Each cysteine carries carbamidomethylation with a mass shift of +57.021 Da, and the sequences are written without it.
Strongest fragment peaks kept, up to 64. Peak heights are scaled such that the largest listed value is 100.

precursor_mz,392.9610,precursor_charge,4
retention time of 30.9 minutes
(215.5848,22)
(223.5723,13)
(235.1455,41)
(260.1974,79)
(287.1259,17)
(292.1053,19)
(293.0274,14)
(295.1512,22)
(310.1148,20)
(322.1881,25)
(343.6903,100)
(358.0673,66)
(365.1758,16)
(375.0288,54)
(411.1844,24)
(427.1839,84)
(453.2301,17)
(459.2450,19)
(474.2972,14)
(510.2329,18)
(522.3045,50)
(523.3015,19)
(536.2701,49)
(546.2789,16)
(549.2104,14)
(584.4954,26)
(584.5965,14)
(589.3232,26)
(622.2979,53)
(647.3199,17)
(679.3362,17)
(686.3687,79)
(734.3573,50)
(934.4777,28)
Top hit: LVIGDHK(lac)STSHFR
Match probability: 90%
Modifications: lactylation on K7 | Chemical formula: C69H109N21O21 | Calculated mass: 1567.8107 Da | Error: +2.7 ppm | Matched intensity: 26% | Bond coverage: 8 of 12 | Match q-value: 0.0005 | Organism: Homo sapiens | Neutral mass: 1567.815 Da | Order not shown by the fragments: L1-I3, G4-D5, F12-R13
Ions assigned: 310.11 is int GDH, 322.19 is y2, 459.25 is y3, 510.23 is int GDHK(lac), 536.27 is y8²⁺, 546.28 is y4, 622.30 is y10²⁺, 647.32 is y5, 734.36 is y6, 934.48 is y7

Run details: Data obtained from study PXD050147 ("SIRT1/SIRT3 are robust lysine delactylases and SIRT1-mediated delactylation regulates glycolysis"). Material from Homo sapiens was analysed. Conditions of this sample: strain: HepG2; material: cells; health: hepatoblastoma; genotype: SIRT1 knockout; extract: lysine lactylation peptide enrichment (pan anti-Kla). Proteolysis was carried out with trypsin. Instrument: Q Exactive HF; fragmentation: HCD.